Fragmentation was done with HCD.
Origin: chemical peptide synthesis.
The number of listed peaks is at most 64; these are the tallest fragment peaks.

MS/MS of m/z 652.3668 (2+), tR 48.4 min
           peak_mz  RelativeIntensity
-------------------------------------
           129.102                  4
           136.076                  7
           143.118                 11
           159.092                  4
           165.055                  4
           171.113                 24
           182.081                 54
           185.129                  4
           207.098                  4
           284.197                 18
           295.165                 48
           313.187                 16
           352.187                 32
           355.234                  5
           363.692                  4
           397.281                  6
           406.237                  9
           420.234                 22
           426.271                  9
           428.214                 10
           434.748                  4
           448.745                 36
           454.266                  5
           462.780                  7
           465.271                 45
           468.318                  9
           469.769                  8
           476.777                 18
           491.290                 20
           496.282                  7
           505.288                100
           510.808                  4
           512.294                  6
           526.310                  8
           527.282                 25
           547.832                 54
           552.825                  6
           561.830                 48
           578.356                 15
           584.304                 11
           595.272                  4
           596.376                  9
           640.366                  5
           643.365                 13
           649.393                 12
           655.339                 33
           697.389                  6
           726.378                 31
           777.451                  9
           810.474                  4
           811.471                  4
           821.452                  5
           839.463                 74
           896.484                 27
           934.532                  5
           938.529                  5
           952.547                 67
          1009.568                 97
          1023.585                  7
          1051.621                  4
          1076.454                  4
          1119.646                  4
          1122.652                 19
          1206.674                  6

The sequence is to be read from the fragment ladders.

The precursor appears at m/z 652.3668 with charge 2+; its neutral mass is 1302.719 Da.

y ladder (C-terminus first), start = water + proton (19.018):
y1 182.081: +163.063 = Y
y2 295.165: +113.084 = L/I
y3 352.187: +57.022 = G
y4 465.271: +113.084 = L/I
y5 578.356: +113.085 = L/I
y6 649.393: +71.037 = A
y? 777.451: +128.058 = a mass that would fit Q, or A + G
y? 1119.646: +342.195 = a mass that would fit R + W
y? 1206.674: +87.028 = S
From the last y ion to the whole peptide (MH+): 97.05 = P

b-ion ladder, read starting at the N-terminus, from a single proton (1.007):
b? 313.187: +312.180 = residues not identified by this step
b? 428.214: +115.027 = D
b? 527.282: +99.068 = V
b? 584.304: +57.022 = G
b? 655.339: +71.035 = A
b? 726.378: +71.039 = A
b? 839.463: +113.085 = L/I
b? 952.547: +113.084 = L/I
b? 1009.568: +57.021 = G
b? 1122.652: +113.084 = L/I
The gap from the last b ion to the whole peptide (MH+, less water) is 163.06, which corresponds to Y

b 313.187 plus y 1119.646 differs from the neutral mass plus two protons by 128.10 = K

The match is PSKDVGAAILGLY (calculated mass 1302.718 Da). The masses do not tell L from I, so that choice is not read from the ladders.

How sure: high
Annotation: y1 at 182.08; y2 at 295.17; y3 at 352.19; y4 at 465.27; y5 at 578.36; y6 at 649.39; y8 at 777.45; y11 at 1119.65; y12 at 1206.67; b3 at 313.19; b4 at 428.21; b5 at 527.28; b6 at 584.30; b7 at 655.34; b8 at 726.38; b8++ at 363.69; b9 at 839.46; b9++ at 420.23; b10 at 952.55; b10++ at 476.78; b11 at 1009.57; b11++ at 505.29; b12 at 1122.65; b12++ at 561.83; b9-H2O at 821.45; b10-H2O at 934.53; b11-H2O++ at 496.28; b12-H2O++ at 552.83; a9 at 811.47; p-H2O++ at 643.37; internal LG-CO at 143.12; internal LG at 171.11; internal AI at 185.13; internal ILG at 284.20; internal AILG at 355.23; internal ILGL at 397.28; immonium Y at 136.08